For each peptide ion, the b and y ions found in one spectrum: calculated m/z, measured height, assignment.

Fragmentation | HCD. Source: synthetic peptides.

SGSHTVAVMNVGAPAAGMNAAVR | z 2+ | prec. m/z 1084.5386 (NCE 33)
175.119 13 (y1)
274.187 3 (y2)
345.224 3 (y3)
416.262 2 (y4)
530.305 2 (y5)
661.345 2 (y6)
718.366 7 (y7)
739.373 1 (b8)
789.404 6 (y8)
860.441 2 (y9)
957.493 67 (y10)
1028.531 14 (y11)
1085.552 100 (y12)
1184.620 22 (y13)
1298.663 67 (y14)

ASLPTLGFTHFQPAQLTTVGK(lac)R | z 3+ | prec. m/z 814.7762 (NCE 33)
159.076 9 (b2)
175.119 19 (y1)
272.160 5 (b3)
369.213 6 (b4)
432.257 22 (y3)
531.325 15 (y4)
571.830 5 (y10++)
632.373 29 (y5)
733.420 55 (y6)
777.923 13 (y13++)
828.447 6 (y14++)
846.504 39 (y7)
930.492 14 (y16++)
974.563 31 (y8)
987.034 20 (y17++)
1037.558 13 (y18++)
1045.600 7 (y9)
1086.084 43 (y19++)
1142.653 100 (y10)
1270.711 28 (y11)
1417.780 36 (y12)
1554.839 9 (y13)

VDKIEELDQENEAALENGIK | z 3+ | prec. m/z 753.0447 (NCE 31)
147.113 40 (y1)
215.103 14 (b2)
260.197 3 (y2)
293.166 2 (b5++)
317.218 7 (y3)
343.198 46 (b3)
414.229 34 (b7++)
431.261 38 (y4)
456.282 33 (b4)
471.743 7 (b8++)
535.772 5 (b9++)
560.304 36 (y5)
585.324 11 (b5)
594.299 31 (y11++)
600.293 7 (b10++)
657.315 7 (b11++)
673.388 45 (y6)
714.367 10 (b6)
721.836 15 (b12++)
744.425 100 (y7)
757.354 6 (b13++)
815.462 64 (y8)
827.451 15 (b7)
942.478 15 (b8)
944.505 16 (y9)
999.469 1 (b18++)
1058.548 18 (y10)
1070.536 7 (b9)
1187.590 6 (y11)
1199.579 3 (b10)
1315.649 9 (y12)
1430.676 1 (y13)

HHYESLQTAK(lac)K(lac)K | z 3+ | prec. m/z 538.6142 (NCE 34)
138.066 3 (b2++)
147.113 24 (y1)
275.125 67 (b2)
284.119 12 (b4++)
309.695 6 (y4++)
327.635 28 (b5++)
347.229 62 (y2)
360.219 7 (y5++)
438.188 13 (b3)
448.206 5 (b7++)
547.345 58 (y3)
567.231 20 (b4)
618.382 47 (y4)
634.307 4 (b10++)
654.263 75 (b5)
670.359 6 (y10++)
719.430 100 (y5)
767.347 25 (b6)
847.488 28 (y6)
895.406 10 (b7)

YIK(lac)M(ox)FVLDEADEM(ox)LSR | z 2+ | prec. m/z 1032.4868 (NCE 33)
175.119 14 (y1)
262.151 13 (y2)
277.155 12 (b2)
375.235 9 (y3)
477.271 66 (b3)
522.270 10 (y4)
624.306 21 (b4)
651.313 26 (y5)
766.340 14 (y6)
771.375 13 (b5)
837.377 21 (y7)
870.443 7 (b6)
894.413 3 (y14++)
966.420 34 (y8)
1081.447 61 (y9)
1194.531 100 (y10)
1293.599 48 (y11)
1440.667 50 (y12)
1587.703 14 (y13)
1787.819 4 (y14)

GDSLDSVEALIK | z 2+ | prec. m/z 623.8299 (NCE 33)
147.113 38 (y1)
173.056 20 (b2)
260.088 44 (b3)
260.197 40 (y2)
373.172 2 (b4)
373.281 13 (y3)
444.318 21 (y4)
488.199 2 (b5)
573.361 21 (y5)
672.429 16 (y6)
759.461 45 (y7)
874.488 100 (y8)
987.572 12 (y9)
1074.604 6 (y10)

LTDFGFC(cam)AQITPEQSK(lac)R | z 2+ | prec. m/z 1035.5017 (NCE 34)
175.119 18 (y1)
215.139 7 (b2)
330.166 14 (b3)
375.235 4 (y2)
462.267 13 (y3)
534.256 7 (b5)
590.326 15 (y4)
681.324 4 (b6)
816.421 100 (y6)
917.469 67 (y7)
1030.553 45 (y8)
1158.611 29 (y9)
1229.648 33 (y10)
1593.769 11 (y13)

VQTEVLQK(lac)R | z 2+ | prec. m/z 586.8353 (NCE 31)
175.119 60 (y1)
228.134 65 (b2)
375.235 8 (y2)
458.225 7 (b4)
473.272 4 (y7++)
503.294 25 (y3)
616.378 26 (y4)
715.446 35 (y5)
844.489 38 (y6)
945.536 100 (y7)

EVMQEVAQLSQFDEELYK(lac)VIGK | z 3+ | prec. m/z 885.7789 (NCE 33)
147.113 23 (y1)
204.134 100 (y2)
229.118 26 (b2)
317.218 77 (y3)
360.159 6 (b3)
416.287 46 (y4)
488.217 29 (b4)
616.403 50 (y5)
617.260 36 (b5)
716.328 33 (b6)
779.466 60 (y6)
787.365 20 (b7)
892.550 32 (y7)
915.424 29 (b8)
1021.593 23 (y8)
1028.508 21 (b9)
1115.540 9 (b10)
1150.635 19 (y9)
1265.662 32 (y10)
1412.731 30 (y11)
1540.789 8 (y12)
1627.821 8 (y13)